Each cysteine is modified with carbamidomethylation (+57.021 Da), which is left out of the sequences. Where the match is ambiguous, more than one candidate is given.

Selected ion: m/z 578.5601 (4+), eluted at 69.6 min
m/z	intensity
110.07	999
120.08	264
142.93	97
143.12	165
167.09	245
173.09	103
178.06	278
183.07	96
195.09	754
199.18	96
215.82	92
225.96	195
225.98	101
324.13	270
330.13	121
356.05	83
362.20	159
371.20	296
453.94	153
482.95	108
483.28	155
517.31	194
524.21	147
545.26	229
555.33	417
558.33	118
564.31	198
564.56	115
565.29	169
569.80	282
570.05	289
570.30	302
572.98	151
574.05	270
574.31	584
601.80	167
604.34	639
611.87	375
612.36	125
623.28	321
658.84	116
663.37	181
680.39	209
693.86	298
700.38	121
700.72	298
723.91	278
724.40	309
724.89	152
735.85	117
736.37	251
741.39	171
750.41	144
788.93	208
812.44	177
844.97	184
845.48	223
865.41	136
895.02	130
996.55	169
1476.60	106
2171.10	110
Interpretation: GHEAEVIESHILALAHSLTQR
Match confidence: very high
Modified residues: none
Elemental formula: C100H163N31O32
Precursor error: +1.4 ppm
Matched intensity: 65%
Measured neutral mass: 2310.211 Da
Order not shown by the fragments: A4-E5, L18-R21
Explained peaks: 110.07: immonium H | 167.09: a2 | 195.09: b2 | 324.13: b3 | 330.13: internal-EAE | 362.20: y6-H2O²⁺ | 371.20: y6²⁺ | 453.94: y12³⁺ | 517.31: y4 | 524.21: b5 | 545.26: b10²⁺ | 555.33: y10²⁺ | 564.31: y20⁴⁺ | 564.56: y20⁴⁺ M+1 | 574.05: p-H2O⁴⁺ | 574.31: p-NH3⁴⁺ | 601.80: b11²⁺ | 604.34: y5 | 611.87: y11²⁺ | 623.28: b6 | 663.37: y18³⁺ | 680.39: y12²⁺ | 693.86: b13²⁺ | 723.91: y13²⁺ | 736.37: b7 | 741.39: y6 | 750.41: b14²⁺ | 812.44: y7 | 844.97: y15²⁺ | 845.48: y15²⁺ M+1 | 865.41: b8 | 996.55: y9

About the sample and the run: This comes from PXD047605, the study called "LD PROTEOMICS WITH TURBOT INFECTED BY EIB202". The sample was taken from Scophthalmus maximus. Digestion was done with trypsin. Peptides were fragmented with HCD and the spectra were recorded on Q Exactive HF.